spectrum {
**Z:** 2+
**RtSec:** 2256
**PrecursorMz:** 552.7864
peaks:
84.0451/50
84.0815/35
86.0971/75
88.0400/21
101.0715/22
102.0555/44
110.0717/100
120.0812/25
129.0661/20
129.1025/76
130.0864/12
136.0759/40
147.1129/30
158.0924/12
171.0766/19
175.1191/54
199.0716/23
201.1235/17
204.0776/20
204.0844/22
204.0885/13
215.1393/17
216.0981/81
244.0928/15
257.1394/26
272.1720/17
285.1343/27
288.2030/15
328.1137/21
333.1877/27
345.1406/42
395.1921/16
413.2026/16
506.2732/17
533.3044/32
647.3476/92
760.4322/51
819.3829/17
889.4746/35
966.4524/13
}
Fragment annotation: 175.1191 -> y1 | 333.1877 -> y3 | 533.3044 -> y5 | 647.3476 -> y6 | 760.4322 -> y7 | 889.4746 -> y8 | 216.0981 -> b2 | 345.1406 -> b3 | 158.0924 -> y1-NH3 | 199.0716 -> b2-NH3 | 328.1137 -> b3-NH3 | 201.1235 -> internal SI | 244.0928 -> internal NE | 84.0451 -> immonium E-H2O | 86.0971 -> immonium L/I | 102.0555 -> immonium E
Assignment: TNEINSISAR (99%)
Modifications: none
Calculated monoisotopic mass: 1103.5571 Da
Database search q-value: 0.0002
Order not shown by the fragments: T1-N2, S6-I7, S8-A9

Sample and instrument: The protease here was trypsin. Source instrument: Q Exactive.